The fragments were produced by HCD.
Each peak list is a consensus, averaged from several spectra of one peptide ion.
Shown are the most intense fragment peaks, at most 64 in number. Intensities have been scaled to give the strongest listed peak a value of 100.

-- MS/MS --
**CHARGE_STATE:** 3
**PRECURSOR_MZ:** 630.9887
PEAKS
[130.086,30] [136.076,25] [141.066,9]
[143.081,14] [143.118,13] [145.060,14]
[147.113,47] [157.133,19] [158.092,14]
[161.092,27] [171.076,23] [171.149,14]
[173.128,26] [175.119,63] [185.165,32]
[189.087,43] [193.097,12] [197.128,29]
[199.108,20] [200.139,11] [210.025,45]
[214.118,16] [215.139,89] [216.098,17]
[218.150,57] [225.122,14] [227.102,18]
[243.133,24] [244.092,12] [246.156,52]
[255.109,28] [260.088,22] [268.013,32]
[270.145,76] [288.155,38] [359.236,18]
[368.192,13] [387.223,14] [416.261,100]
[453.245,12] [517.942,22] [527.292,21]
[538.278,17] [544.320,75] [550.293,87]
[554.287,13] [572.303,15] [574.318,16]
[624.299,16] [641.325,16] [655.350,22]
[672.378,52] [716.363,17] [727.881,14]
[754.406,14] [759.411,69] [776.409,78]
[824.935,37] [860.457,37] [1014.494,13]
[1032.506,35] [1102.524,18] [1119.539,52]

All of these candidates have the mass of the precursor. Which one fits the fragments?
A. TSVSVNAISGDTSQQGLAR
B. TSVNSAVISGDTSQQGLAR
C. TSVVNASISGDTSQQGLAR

Candidate C. Looking at matched b and y ions, we get 12 for A, 12 for B and 14 for C.

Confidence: 99%
Marked peaks: 416.261 y_4, 270.145 b_3-18, 544.320 y_5, 759.411 y_7, 175.119 y_1, 246.156 y_2, 672.378 y_6, 1119.539 y_11, 189.087 b_2, 288.155 b_3, 860.457 y_8, 1032.506 y_10, 161.092 a_2, 171.076 b_2-18, 655.350 y_6-17, 260.088 int(SGD), 527.292 y_5-17, 359.236 y_3, 216.098 int(SQ), 641.325 b_7-18, 214.118 int(VN), 572.303 b_6, 145.060 int(SG), 158.092 y_1-17, 754.406 b_8-18, 387.223 b_4, 554.287 b_6-18